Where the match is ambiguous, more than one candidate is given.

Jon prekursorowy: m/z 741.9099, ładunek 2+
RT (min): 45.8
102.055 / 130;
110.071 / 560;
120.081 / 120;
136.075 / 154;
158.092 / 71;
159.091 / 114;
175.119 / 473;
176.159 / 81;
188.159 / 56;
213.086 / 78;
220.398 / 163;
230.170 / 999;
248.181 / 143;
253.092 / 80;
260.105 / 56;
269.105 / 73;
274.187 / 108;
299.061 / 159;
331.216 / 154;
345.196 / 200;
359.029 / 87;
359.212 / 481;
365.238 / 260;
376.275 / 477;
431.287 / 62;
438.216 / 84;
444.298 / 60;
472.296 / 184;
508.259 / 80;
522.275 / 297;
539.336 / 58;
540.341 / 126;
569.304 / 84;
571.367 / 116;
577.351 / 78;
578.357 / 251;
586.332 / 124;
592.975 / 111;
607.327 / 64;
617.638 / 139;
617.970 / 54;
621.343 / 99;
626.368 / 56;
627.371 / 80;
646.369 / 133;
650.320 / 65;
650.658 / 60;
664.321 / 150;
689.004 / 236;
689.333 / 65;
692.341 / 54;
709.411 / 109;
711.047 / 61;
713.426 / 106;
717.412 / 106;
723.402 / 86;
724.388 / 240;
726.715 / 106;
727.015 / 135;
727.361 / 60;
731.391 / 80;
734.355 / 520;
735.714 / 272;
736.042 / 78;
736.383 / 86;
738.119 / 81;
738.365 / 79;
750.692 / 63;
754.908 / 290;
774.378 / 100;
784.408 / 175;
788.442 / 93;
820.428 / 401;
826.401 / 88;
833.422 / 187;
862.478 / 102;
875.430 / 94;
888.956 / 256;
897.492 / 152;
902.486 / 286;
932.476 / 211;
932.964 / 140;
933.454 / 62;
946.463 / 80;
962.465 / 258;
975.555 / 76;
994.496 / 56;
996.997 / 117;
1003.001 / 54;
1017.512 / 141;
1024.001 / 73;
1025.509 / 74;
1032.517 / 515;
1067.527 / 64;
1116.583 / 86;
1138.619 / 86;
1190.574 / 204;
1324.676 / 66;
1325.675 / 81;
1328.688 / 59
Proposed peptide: (+229.16)-DYLYIPLGGSR
Match confidence: fairly confident, 90%
Mods: a TMT 6/10/11-plex tag on the N-terminus
Elemental formula: C66[13C]4H108N15[15N]O19
Monoisotopic mass: 1481.8081 Da
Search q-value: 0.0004
From protein: MBOAT family protein (DQK91_09135, A0A6P1ZJD3)
Precursor neutral mass: 1481.805 Da
Fragment matches: 136.08 Y immonium; 158.09 y1-NH3; 175.12 y1; 230.17 cleaved tag; 345.20 b1; 508.26 b2; 569.30 y6-NH3; 586.33 y6; 621.34 b3; 784.41 b4; 862.48 y8; 897.49 b5; 975.56 y9; 1138.62 y10

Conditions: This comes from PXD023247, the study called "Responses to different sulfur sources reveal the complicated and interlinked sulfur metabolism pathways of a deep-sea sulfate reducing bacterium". Species: Oceanidesulfovibrio marinus. Recorded for this sample: run type: fraction series; strain: CS1; material: cells. Cleaved with trypsin. The mass spectrometer used was Q Exactive Plus, with HCD as the fragmentation method.